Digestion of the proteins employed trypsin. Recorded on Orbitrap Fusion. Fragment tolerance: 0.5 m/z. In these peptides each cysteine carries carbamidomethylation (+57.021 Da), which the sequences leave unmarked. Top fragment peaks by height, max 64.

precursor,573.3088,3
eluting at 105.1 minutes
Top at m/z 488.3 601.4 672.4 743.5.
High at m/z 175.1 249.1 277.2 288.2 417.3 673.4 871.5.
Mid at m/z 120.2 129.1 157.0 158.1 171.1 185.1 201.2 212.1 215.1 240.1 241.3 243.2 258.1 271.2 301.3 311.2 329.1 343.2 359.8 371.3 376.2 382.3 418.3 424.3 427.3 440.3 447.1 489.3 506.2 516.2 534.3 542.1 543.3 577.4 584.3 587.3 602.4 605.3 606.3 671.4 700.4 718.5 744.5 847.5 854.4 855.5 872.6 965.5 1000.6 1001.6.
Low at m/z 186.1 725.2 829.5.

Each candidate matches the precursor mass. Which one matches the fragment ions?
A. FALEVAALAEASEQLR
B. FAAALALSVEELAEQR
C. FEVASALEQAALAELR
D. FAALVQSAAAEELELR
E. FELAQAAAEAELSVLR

Chosen: C (FEVASALEQAALAELR).

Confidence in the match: high, 99%
Explained peaks: y1-H2O 157.0, y1 175.1, a2 249.1, y2-NH3 271.2, b2 277.2, y2 288.2, y5²⁺ 301.3, b3 376.2, y3 417.3, y3+i 418.3, b8²⁺ 424.3, y8-H2O²⁺ 427.3, b4 447.1, y4 488.3, y4+i 489.3, b5-H2O 516.2, b5 534.3, a6 577.4, b6-H2O 587.3, y5 601.4, y5+i 602.4, b6 605.3, b6+i 606.3, y6 672.4, y6+i 673.4, b7-H2O 700.4, b7 718.5, y7 743.5, y7+i 744.5, b8-H2O 829.5, b8 847.5, y8 871.5, y8+i 872.6, y9 1000.6, y9+i 1001.6